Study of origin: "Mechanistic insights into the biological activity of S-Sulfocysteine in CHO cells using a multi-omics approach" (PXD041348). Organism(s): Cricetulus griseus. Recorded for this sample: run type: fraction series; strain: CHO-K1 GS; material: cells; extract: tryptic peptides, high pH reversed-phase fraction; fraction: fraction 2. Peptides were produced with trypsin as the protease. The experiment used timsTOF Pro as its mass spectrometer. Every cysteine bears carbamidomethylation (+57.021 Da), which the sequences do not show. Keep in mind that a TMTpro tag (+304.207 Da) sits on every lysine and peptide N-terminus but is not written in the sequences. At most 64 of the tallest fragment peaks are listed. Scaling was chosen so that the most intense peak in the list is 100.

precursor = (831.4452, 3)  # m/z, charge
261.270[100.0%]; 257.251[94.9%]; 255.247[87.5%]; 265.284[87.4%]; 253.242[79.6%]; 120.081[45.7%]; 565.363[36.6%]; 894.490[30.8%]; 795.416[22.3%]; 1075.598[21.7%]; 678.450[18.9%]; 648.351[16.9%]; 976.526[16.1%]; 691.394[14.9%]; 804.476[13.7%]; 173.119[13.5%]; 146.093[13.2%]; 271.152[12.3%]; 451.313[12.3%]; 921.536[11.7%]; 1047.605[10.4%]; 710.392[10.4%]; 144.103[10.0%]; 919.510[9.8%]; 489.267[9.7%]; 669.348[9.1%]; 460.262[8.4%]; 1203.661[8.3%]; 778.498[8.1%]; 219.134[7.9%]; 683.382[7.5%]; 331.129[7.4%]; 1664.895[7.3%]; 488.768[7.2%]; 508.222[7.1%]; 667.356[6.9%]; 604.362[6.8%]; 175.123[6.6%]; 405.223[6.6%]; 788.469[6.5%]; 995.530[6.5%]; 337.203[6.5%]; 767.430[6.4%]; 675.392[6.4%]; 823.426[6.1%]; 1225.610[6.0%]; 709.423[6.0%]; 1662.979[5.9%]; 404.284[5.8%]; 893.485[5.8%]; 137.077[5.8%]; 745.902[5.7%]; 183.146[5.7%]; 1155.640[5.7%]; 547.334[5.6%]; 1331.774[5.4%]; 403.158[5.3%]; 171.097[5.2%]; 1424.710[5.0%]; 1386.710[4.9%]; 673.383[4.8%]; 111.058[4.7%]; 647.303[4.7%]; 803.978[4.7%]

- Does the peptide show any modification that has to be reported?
  Modifications to report: none.

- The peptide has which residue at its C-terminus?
  Lysine (K).

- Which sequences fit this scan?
  VDEFVTDNLSFDQINK (very strong)

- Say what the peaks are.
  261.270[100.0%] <unknown>; 257.251[94.9%] <unknown>; 255.247[87.5%] <unknown>; 265.284[87.4%] <unknown>; 253.242[79.6%] <unknown>; 120.081[45.7%] <immonium F>; 565.363[36.6%] <y2>; 894.490[30.8%] <b5>; 795.416[22.3%] <b4>; 1075.598[21.7%] <unknown>; 678.450[18.9%] <y3>; 648.351[16.9%] <b3>; 976.526[16.1%] <unknown>; 691.394[14.9%] <unknown>; 804.476[13.7%] <unknown>; 173.119[13.5%] <unknown>; 146.093[13.2%] <unknown>; 271.152[12.3%] <unknown>; 451.313[12.3%] <y1>; 921.536[11.7%] <y5>; 1047.605[10.4%] <unknown>; 710.392[10.4%] <unknown>; 144.103[10.0%] <unknown>; 919.510[9.8%] <unknown>; 489.267[9.7%] <unknown>; 669.348[9.1%] <unknown>; 460.262[8.4%] <unknown>; 1203.661[8.3%] <unknown>; 778.498[8.1%] <unknown>; 219.134[7.9%] <unknown>; 683.382[7.5%] <y9-NH3++>; 331.129[7.4%] <unknown>; 1664.895[7.3%] <unknown>; 488.768[7.2%] <unknown>; 508.222[7.1%] <unknown>; 667.356[6.9%] <unknown>; 604.362[6.8%] <unknown>; 175.123[6.6%] <unknown>; 405.223[6.6%] <unknown>; 788.469[6.5%] <unknown>; 995.530[6.5%] <b6>; 337.203[6.5%] <unknown>; 767.430[6.4%] <a4>; 675.392[6.4%] <unknown>; 823.426[6.1%] <unknown>; 1225.610[6.0%] <unknown>; 709.423[6.0%] <unknown>; 1662.979[5.9%] <unknown>; 404.284[5.8%] <b1>; 893.485[5.8%] <unknown>; 137.077[5.8%] <unknown>; 745.902[5.7%] <unknown>; 183.146[5.7%] <unknown>; 1155.640[5.7%] <y7>; 547.334[5.6%] <unknown>; 1331.774[5.4%] <unknown>; 403.158[5.3%] <unknown>; 171.097[5.2%] <unknown>; 1424.710[5.0%] <b10>; 1386.710[4.9%] <unknown>; 673.383[4.8%] <unknown>; 111.058[4.7%] <unknown>; 647.303[4.7%] <unknown>; 803.978[4.7%] <unknown>

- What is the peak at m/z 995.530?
  m/z 995.530 is due to b6, that is, the first 6 residues (VDEFVT), charge 1+.